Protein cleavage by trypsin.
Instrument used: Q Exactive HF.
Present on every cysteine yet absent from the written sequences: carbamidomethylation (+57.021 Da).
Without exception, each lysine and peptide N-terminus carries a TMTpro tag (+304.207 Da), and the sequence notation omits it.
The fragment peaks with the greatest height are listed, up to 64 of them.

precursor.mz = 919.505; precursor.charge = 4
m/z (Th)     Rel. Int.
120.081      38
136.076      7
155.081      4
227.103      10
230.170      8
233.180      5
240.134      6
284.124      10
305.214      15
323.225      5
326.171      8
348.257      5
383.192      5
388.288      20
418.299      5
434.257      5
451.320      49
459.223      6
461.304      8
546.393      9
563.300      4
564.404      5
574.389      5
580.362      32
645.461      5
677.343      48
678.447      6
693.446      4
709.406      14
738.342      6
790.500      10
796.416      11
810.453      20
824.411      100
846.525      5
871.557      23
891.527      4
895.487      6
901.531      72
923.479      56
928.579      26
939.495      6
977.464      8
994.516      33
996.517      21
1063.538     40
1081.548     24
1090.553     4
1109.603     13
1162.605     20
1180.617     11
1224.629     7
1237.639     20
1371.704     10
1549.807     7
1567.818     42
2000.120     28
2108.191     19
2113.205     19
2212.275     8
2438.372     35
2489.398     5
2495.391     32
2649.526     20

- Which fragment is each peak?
  imm. F 120.081
GP internal 155.081
PE internal 227.103
GPE internal 284.124
intact tag 305.214
PEV internal 326.171
VGPE internal 383.192
b(1)+ 434.257
y(1)+ 451.320
PVFD internal 459.223
IK internal 546.393
b(2)+ 563.300
y(2)+ 580.362
VIK internal 645.461
b(3)+ 677.343
y(3)+ 709.406
a(4)+ 796.416
y(4)+ 810.453
b(4)+ 824.411
PEVIK internal 871.557
a(5)+ 895.487
b(5)+ 923.479
y(5)+ 939.495
b(6)+ 994.516
y(6)+ 996.517
b(7)-H2O+ 1063.538
b(7)+ 1081.548
y(7)+ 1109.603
b(8)-H2O+ 1162.605
b(8)+ 1180.617
y(8)+ 1224.629
b(9)+ 1237.639
y(9)+ 1371.704
y(11)-H2O+ 1549.807
y(11)+ 1567.818
y(12)+ 2000.120
b(14)+ 2108.191
y(13)+ 2113.205
y(14)+ 2212.275
y(16)+ 2438.372
y(17)+ 2495.391

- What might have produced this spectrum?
  EENFVASVGPEVIKPVFDLGETEEK [0.99]

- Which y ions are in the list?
  y1, y2, y3, y4, y5, y6, y7, y8, y9, y11, y12, y13, y14, y16 and y17.

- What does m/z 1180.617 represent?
  The signal at m/z 1180.617 corresponds to b(8)+, namely the first 8 residues (EENFVASV), charge 1+.

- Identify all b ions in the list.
  b1, b2, b3, b4, b5, b6, b7, b8, b9 and b14.

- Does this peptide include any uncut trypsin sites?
  Missed cleavages: none.